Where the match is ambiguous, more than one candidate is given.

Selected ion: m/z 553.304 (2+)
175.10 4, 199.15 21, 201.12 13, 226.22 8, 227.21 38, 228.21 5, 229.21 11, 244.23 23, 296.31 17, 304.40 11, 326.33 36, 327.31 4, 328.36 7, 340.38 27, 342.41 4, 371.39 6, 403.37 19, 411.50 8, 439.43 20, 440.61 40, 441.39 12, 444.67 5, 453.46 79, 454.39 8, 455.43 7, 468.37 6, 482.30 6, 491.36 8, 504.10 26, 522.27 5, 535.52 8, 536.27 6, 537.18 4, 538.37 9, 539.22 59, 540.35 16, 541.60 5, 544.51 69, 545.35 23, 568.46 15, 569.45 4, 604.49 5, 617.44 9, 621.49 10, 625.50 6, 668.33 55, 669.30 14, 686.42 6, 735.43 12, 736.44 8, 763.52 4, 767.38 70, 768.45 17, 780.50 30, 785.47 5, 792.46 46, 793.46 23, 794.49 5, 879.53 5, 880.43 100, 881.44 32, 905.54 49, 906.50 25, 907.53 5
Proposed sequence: VTIGNAFVER, very high
Modifications: none
Calculated mass: 1104.5928 Da
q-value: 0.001
Residues the ladder does not order: A6-F7
Peak assignments: 175.10 is y(1)+, 201.12 is b(2)+, 296.31 is b(3)-H2O+, 304.40 is y(2)+, 371.39 is b(4)+, 403.37 is y(3)+, 453.46 is y(8)++, 468.37 is b(5)-NH3+, 504.10 is y(9)++, 538.37 is b(6)-H2O+, 544.51 is precursor-H2O++, 604.49 is y(5)-NH3+, 621.49 is y(5)+, 686.42 is b(7)-NH3+, 735.43 is y(6)+, 736.44 is y(6)+ M+1, 785.47 is b(8)-NH3+, 792.46 is y(7)+, 793.46 is y(7)+ M+1, 905.54 is y(8)+, 906.50 is y(8)+ M+1

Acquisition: Species listed for the study: Bathymodiolus thermophilus and Bathymodiolus azoricus. Recorded for this sample: material: gill tissue. Proteolytic enzyme: trypsin. Low-resolution MS/MS; allow 0.5 m/z on fragment masses.